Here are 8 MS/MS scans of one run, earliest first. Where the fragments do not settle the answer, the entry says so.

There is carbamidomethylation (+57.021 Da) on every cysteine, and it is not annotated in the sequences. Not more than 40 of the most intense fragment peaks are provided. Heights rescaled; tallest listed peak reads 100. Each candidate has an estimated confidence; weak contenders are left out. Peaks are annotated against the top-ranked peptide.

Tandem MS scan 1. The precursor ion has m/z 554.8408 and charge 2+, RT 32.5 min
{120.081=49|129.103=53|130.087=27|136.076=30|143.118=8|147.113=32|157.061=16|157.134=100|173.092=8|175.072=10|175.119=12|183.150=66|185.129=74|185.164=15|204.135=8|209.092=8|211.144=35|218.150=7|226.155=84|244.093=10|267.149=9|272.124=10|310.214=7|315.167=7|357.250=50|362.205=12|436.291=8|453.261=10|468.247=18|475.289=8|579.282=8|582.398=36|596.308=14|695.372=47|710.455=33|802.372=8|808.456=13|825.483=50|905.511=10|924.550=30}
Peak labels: [(147.113, "y1 +K"), (357.250, "y3 +PL"), (582.398, "y5 +PK"), (710.455, "y7 +GA"), (825.483, "y8 +D"), (924.550, "y9 +V"), (185.129, "b2 +AL"), (129.103, "y1-H2O"), (130.087, "y1-NH3"), (808.456, "y8-NH3"), (157.134, "a2"), (183.150, "internal-PL-CO"), (211.144, "internal-PL"), (226.155, "internal-PK"), (244.093, "internal-DGA"), (272.124, "internal-VDG"), (436.291, "internal-PKPL")]
Match: ALVDGAPKPLK
Confidence: 99%

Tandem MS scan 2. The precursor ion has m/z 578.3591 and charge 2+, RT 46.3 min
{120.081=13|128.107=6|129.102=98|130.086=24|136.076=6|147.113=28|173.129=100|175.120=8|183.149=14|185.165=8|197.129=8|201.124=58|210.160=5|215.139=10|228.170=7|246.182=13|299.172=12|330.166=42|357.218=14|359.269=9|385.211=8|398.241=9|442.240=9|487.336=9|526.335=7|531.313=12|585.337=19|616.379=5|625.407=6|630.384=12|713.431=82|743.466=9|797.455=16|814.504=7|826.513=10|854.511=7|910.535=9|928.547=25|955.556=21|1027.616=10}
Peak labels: [(147.113, "y1 +K"), (246.182, "y2 +V"), (359.269, "y3 +I"), (531.313, "y5 +GD"), (630.384, "y6 +V"), (743.466, "y7 +L"), (814.504, "y8 +A"), (928.547, "y9 +N"), (1027.616, "y10 +V"), (228.170, "b2 +KV"), (526.335, "b5 +NAL"), (625.407, "b6 +V"), (797.455, "b8 +GD"), (910.535, "b9 +I"), (129.102, "y1-H2O"), (130.086, "y1-NH3"), (210.160, "b2-H2O"), (299.172, "internal-NAL"), (385.211, "internal-LVGD"), (398.241, "internal-VNAL")]
Match: KVNALVGDIVK
Confidence: 99%

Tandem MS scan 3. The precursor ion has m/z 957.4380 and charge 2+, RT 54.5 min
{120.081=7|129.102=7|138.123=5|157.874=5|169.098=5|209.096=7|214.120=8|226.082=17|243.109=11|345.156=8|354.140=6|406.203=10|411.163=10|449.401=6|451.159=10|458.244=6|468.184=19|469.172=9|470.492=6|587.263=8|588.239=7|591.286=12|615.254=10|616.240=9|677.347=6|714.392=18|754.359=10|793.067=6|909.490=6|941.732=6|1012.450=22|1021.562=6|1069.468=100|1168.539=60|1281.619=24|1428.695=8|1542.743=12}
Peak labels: [(406.203, "y4"), (591.286, "y6 +GQ"), (754.359, "y7 +Y"), (1012.450, "y10 +GSN"), (1069.468, "y11 +G"), (1168.539, "y12 +V"), (1281.619, "y13 +I"), (1428.695, "y14 +F"), (1542.743, "y16 +GG"), (226.082, "b2-H2O"), (354.140, "b3-H2O"), (411.163, "b4-H2O"), (468.184, "b5-H2O"), (469.172, "b5-NH3"), (615.254, "b6-H2O"), (616.240, "b6-NH3"), (214.120, "internal-VGG"), (243.109, "internal-NQ"), (120.081, "F immonium")]
Match: ENQGGFIVGGSNYGQGSSR
Confidence: 99%

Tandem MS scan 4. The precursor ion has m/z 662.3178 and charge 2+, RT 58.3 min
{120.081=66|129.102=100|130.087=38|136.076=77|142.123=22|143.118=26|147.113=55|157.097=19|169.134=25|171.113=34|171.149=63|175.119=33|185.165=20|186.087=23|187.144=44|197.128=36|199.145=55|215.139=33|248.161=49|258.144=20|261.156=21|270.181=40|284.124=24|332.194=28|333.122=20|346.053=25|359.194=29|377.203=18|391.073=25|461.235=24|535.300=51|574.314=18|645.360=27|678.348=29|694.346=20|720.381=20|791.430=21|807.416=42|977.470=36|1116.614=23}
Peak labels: [(147.113, "y1 +K"), (248.161, "y2 +T"), (377.203, "y3 +E"), (678.348, "y6 +GMI"), (791.430, "y7 +L"), (333.122, "b3 +M[Oxidation]GQ"), (129.102, "y1-H2O"), (130.087, "y1-NH3"), (359.194, "y3-H2O")]
Match: M[Oxidation]GQEALGMIETK
Confidence: 98%

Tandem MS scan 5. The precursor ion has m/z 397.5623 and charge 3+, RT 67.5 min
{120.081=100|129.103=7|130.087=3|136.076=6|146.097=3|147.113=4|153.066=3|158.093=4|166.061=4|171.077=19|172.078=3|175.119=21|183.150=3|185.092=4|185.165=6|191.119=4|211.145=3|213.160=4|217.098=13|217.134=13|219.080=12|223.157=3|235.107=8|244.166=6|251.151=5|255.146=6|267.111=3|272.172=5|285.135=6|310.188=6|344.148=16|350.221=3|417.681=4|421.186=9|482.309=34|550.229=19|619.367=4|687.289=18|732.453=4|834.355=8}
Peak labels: [(175.119, "y1 +R"), (272.172, "y2 +P"), (482.309, "y4 +PL"), (619.367, "y5 +H"), (310.188, "y5++"), (732.453, "y6 +L"), (158.093, "y1-NH3"), (255.146, "y2-NH3"), (219.080, "a2"), (350.221, "internal-VLH")]
Match: DMIVLHPLPR
Confidence: 99%

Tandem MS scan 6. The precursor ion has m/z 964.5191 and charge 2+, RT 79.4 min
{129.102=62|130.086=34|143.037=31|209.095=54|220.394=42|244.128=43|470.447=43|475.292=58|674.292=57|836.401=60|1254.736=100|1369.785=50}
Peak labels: [(475.292, "y4"), (1254.736, "y11"), (1369.785, "y12 +D"), (674.292, "b6"), (129.102, "y1-H2O"), (130.086, "y1-NH3"), (244.128, "internal-DK")]
Match: SDLDKDPNTIQLITQVK
Confidence: 60%

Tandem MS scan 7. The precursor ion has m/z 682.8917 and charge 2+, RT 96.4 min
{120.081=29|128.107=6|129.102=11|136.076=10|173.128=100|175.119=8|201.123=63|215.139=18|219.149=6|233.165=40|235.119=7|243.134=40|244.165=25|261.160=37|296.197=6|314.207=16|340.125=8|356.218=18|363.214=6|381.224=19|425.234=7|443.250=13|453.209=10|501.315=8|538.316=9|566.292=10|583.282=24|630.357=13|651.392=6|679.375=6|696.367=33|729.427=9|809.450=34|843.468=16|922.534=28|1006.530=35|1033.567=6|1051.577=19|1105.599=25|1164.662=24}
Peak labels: [(244.165, "y2 +PK"), (381.224, "y3 +H"), (583.282, "y5 +SD"), (696.367, "y6 +L"), (809.450, "y7 +L"), (922.534, "y8 +L"), (1051.577, "y9 +E"), (1164.662, "y10 +L"), (201.123, "b2 +TV"), (314.207, "b3 +L"), (443.250, "b4 +E"), (129.102, "y1-H2O"), (363.214, "y3-H2O"), (1033.567, "y9-H2O"), (296.197, "b3-H2O"), (173.128, "a2"), (215.139, "internal-LE-CO"), (235.119, "internal-HP"), (243.134, "internal-LE"), (340.125, "internal-SDH"), (356.218, "internal-LEL"), (453.209, "internal-LSDH")]
Match: TVLELLLSDHPK
Confidence: 99%

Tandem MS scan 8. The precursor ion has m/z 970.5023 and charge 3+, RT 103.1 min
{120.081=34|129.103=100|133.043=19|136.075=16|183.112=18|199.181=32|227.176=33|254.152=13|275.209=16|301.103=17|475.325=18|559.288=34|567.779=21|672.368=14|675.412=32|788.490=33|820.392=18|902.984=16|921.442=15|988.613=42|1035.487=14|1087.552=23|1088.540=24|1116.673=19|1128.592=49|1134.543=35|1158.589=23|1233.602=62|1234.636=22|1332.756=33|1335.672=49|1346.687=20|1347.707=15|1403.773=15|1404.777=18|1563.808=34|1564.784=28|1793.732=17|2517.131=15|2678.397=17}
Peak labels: [(275.209, "y2 +KK"), (475.325, "y4 +TV"), (675.412, "y6 +AE"), (788.490, "y7 +I"), (988.613, "y9 +SI"), (1116.673, "y10 +Q"), (1332.756, "y12 +SE"), (1403.773, "y13 +A"), (1563.808, "y14 +C"), (1134.543, "b11"), (567.779, "b11++"), (1233.602, "b12 +V"), (1346.687, "b13 +I"), (129.103, "y1-H2O"), (120.081, "F immonium"), (133.043, "C(cam) immonium"), (1404.777, "y13 isotope")]
Match: KVIGSDTFDNGVICASEQSIIAETVKK
Confidence: 90%

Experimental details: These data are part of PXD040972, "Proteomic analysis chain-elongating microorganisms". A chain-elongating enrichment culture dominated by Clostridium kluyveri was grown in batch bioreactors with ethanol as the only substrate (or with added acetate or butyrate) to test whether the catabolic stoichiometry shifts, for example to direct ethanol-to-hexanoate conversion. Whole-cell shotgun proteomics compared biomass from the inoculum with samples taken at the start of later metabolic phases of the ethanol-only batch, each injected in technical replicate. Sample conditions: organism: Clostridium kluyveri-dominated enrichment culture; material: cell pellet; medium: mineral medium. Digested with trypsin. The mass spectrometer used was Q Exactive, with HCD as the fragmentation method.